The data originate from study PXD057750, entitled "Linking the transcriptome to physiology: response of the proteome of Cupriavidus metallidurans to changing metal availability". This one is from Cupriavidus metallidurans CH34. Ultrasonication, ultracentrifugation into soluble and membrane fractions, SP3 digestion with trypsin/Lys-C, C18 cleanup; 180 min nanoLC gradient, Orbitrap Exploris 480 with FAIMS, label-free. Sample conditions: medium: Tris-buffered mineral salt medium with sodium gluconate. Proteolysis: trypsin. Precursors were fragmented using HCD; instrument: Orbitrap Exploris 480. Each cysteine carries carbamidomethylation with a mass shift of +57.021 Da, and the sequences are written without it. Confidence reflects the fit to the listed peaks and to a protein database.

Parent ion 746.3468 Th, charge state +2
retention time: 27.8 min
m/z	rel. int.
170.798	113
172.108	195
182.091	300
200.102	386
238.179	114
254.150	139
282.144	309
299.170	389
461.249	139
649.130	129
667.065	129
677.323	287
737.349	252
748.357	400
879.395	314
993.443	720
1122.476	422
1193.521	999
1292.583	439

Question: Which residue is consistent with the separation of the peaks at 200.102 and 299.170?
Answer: A residue mass of 99.068, that of valine (V), matches the observed gap of 99.068.

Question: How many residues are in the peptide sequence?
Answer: 14 residues long.

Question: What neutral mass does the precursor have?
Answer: The m/z less the proton mass (1.00728), all multiplied by 2, is 1490.679 Da.

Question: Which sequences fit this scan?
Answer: QAVAENMASEQSAR
How sure: near certain, 99%

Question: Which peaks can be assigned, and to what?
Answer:
ion	m/z
a2	172.108
b2-H2O	182.091
b2	200.102
b3-NH3	282.144
b3	299.170
y4	461.249
y6	677.323
precursor-H2O²⁺	737.349
y7	748.357
y8	879.395
y9	993.443
y10	1122.476
y11	1193.521
y12	1292.583

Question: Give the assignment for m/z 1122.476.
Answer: The ion y10 accounts for m/z 1122.476: the last 10 residues (ENMASEQSAR), charge 1+.

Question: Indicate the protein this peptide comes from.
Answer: ATP synthase gamma chain (atpG, Q1LHK9), residues 234 to 247.

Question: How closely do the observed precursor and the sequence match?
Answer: A theoretical m/z of 746.3465 puts the error at +0.5 ppm.

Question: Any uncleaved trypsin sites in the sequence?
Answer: None were missed.